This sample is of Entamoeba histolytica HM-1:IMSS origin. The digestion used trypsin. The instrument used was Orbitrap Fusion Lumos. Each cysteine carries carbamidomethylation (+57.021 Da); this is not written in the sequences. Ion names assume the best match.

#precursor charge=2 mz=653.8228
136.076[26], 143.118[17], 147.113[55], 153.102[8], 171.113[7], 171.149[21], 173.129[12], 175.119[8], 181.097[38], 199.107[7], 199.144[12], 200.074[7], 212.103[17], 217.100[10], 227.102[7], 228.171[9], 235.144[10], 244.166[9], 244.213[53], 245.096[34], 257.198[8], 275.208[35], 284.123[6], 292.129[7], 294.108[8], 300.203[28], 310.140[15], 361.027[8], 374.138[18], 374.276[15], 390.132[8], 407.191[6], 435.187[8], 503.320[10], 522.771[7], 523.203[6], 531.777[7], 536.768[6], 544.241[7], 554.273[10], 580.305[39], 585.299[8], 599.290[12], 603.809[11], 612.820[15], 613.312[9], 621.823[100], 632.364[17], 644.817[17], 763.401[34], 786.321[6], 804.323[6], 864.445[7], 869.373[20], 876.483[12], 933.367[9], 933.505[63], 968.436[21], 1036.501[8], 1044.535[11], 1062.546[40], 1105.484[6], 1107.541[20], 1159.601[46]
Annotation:
- 147.113: y1 +K
- 275.208: y2 +K
- 374.276: y3 +V
- 503.320: y4 +E
- 632.364: y5 +E
- 763.401: y6 +M
- 876.483: y7 +L
- 933.505: y8 +G
- 1062.546: y9 +E
- 531.777: y9 2+
- 1159.601: y10 +P
- 580.305: y10 2+
- 245.096: b2 +M(+15.99)P
- 374.138: b3 +E
- 544.241: b5 +GL
- 804.323: b7 +ME
- 933.367: b8 +E
- 257.198: y2-H2O
- 1044.535: y9-H2O
- 522.771: y9-H2O 2+
- 181.097: b2-CH4SO
- 310.140: b3-CH4SO
- 786.321: b7-H2O
- 869.373: b8-CH4SO
- 968.436: b9-CH4SO
- 217.100: a2
- 621.823: parent-CH4SO 2+
- 644.817: parent-H2O 2+
- 143.118: internal-GL-CO
- 171.113: internal-GL
- 199.107: internal-PE-CO
- 227.102: internal-PE
- 228.171: internal-VK
- 284.123: internal-PEG
- 390.132: internal-MEE
Plausible peptides:
- M(+15.99)PEGLMEEVKK - 0.99
Modifications: oxidation on M1 | Error: +0.1 ppm | Cleavages seen: 10 of 10 | Measured neutral mass: 1305.631 Da